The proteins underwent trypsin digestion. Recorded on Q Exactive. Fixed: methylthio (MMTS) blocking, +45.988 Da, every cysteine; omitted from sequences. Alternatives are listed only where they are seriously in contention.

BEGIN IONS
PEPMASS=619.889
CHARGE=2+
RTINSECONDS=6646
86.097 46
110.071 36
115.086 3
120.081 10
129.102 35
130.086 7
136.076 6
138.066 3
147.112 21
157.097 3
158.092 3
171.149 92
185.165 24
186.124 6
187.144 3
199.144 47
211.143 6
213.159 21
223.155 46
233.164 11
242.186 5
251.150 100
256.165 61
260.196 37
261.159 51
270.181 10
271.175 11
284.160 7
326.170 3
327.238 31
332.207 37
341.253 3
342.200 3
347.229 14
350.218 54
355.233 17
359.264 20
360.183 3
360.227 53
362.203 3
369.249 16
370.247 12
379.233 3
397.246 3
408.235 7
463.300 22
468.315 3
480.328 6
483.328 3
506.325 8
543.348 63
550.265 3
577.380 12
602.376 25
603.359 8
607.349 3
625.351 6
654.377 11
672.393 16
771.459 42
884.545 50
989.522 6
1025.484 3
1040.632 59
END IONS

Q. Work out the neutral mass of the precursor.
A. A neutral mass of 1237.763 Da follows from (m/z − 1.00728) × 2.

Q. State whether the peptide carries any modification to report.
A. No, none.

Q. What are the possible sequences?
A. VVGVIVEPVSIK [very high, 99%]

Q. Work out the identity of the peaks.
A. 147.112 (y1), 260.196 (y2), 347.229 (y3), 543.348 (y5), 672.393 (y6), 771.459 (y7), 884.545 (y8), 1040.632 (y10), 199.144 (b2), 256.165 (b3), 355.233 (b4), 468.315 (b5), 129.102 (y1-H2O), 130.086 (y1-NH3), 242.186 (y2-H2O), 654.377 (y6-H2O), 171.149 (a2), 327.238 (a4), 157.097 (internal VG), 185.165 (internal VI-CO), 213.159 (internal VI), 270.181 (internal GVI), 284.160 (internal PVS), 326.170 (internal VEP), 342.200 (internal IVE), 369.249 (internal VGVI), 397.246 (internal PVSI), 86.097 (L/I immonium)

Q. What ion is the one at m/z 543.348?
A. The signal at m/z 543.348 is annotated y5: the last 5 residues (PVSIK), charge 1+.

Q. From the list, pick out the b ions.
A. b2, b3, b4 and b5.

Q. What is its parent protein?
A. Transmembrane 9 superfamily member 1 (EMP70, P32802), residues 238 to 249.